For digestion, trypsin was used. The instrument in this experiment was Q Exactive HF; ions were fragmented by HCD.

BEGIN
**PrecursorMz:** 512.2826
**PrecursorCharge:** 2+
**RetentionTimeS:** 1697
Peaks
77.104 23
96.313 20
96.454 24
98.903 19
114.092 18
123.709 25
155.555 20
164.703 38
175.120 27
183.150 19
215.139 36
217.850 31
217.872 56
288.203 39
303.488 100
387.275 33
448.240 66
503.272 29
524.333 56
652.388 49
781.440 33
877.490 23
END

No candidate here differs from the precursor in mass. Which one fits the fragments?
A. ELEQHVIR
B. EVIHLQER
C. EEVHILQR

A.

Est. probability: 0.99
Fragment assignments:
y1	175.120
a2	215.139
y2	288.203
y3	387.275
precursor-H2O++	503.272
y4	524.333
y5	652.388
y6	781.440
y7-NH3	877.490